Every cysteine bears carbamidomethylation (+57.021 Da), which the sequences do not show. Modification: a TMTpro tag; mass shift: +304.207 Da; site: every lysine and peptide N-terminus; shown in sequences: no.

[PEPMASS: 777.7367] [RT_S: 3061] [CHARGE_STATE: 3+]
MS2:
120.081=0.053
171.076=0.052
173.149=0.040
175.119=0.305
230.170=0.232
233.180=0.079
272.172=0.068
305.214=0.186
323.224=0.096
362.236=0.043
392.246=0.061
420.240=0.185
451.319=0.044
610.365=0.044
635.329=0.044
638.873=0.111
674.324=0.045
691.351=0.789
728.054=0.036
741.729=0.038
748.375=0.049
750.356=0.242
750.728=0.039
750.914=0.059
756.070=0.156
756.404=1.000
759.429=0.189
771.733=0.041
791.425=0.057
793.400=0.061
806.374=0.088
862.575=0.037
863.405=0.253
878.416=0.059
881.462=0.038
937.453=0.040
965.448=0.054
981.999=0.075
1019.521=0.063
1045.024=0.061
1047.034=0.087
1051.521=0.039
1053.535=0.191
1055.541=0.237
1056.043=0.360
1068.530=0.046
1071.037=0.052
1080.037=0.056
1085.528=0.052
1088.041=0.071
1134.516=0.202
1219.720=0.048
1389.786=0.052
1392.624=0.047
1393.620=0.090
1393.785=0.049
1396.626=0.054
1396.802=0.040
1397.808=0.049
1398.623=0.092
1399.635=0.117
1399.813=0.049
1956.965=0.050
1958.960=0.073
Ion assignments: -
Peptide call: unassigned

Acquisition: Sample organism: Homo sapiens. The digesting enzyme was trypsin. The fragmentation method was HCD, and the measurements were made on Orbitrap Exploris 480.